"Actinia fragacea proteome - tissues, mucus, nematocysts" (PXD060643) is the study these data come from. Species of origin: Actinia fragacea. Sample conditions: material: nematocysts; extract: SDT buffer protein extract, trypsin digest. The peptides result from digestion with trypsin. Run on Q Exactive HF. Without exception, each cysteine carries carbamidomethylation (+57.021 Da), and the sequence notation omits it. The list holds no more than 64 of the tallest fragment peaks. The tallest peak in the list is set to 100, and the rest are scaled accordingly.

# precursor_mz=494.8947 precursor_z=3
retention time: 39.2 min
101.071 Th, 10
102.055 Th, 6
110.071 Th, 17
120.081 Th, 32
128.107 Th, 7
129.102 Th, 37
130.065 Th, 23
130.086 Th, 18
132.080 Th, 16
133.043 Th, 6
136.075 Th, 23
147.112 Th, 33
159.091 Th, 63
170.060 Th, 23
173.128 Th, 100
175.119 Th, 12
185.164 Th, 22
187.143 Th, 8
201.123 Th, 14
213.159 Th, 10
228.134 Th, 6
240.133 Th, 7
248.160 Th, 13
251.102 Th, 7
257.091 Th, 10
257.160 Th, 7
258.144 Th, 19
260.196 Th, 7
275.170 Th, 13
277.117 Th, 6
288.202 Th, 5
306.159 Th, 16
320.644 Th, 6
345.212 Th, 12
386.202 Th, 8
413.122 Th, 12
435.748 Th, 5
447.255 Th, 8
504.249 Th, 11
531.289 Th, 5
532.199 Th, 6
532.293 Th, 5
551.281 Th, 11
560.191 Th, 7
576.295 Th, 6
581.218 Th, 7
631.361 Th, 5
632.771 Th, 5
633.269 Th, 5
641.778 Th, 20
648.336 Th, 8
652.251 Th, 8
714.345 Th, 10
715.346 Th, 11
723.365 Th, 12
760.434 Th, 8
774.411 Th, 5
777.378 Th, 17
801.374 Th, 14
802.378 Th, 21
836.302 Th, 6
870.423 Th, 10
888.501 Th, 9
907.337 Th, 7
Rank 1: SICDHFFEAQTK
Probability correct: 99%
Modified residues: only the fixed ones
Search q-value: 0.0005
Peak labels:
101.071 Th, 10 = immonium Q
102.055 Th, 6 = immonium E
110.071 Th, 17 = immonium H
120.081 Th, 32 = immonium F
128.107 Th, 7 = n/a
129.102 Th, 37 = y1-H2O
130.065 Th, 23 = n/a
130.086 Th, 18 = y1-NH3
132.080 Th, 16 = n/a
133.043 Th, 6 = immonium C(cam)
136.075 Th, 23 = n/a
147.112 Th, 33 = y1
159.091 Th, 63 = n/a
170.060 Th, 23 = n/a
173.128 Th, 100 = a2
175.119 Th, 12 = n/a
185.164 Th, 22 = n/a
187.143 Th, 8 = n/a
201.123 Th, 14 = b2
213.159 Th, 10 = n/a
228.134 Th, 6 = n/a
240.133 Th, 7 = n/a
248.160 Th, 13 = y2
251.102 Th, 7 = n/a
257.091 Th, 10 = n/a
257.160 Th, 7 = n/a
258.144 Th, 19 = n/a
260.196 Th, 7 = n/a
275.170 Th, 13 = n/a
277.117 Th, 6 = n/a
288.202 Th, 5 = n/a
306.159 Th, 16 = n/a
320.644 Th, 6 = n/a
345.212 Th, 12 = n/a
386.202 Th, 8 = n/a
413.122 Th, 12 = int(CDH)
435.748 Th, 5 = n/a
447.255 Th, 8 = y4
504.249 Th, 11 = y8 2+
531.289 Th, 5 = n/a
532.199 Th, 6 = n/a
532.293 Th, 5 = n/a
551.281 Th, 11 = n/a
560.191 Th, 7 = int(CDHF)
576.295 Th, 6 = y5
581.218 Th, 7 = n/a
631.361 Th, 5 = n/a
632.771 Th, 5 = y10-H2O 2+
633.269 Th, 5 = y10-NH3 2+
641.778 Th, 20 = y10 2+
648.336 Th, 8 = n/a
652.251 Th, 8 = n/a
714.345 Th, 10 = n/a
715.346 Th, 11 = n/a
723.365 Th, 12 = y6
760.434 Th, 8 = n/a
774.411 Th, 5 = n/a
777.378 Th, 17 = n/a
801.374 Th, 14 = n/a
802.378 Th, 21 = n/a
836.302 Th, 6 = n/a
870.423 Th, 10 = n/a
888.501 Th, 9 = n/a
907.337 Th, 7 = n/a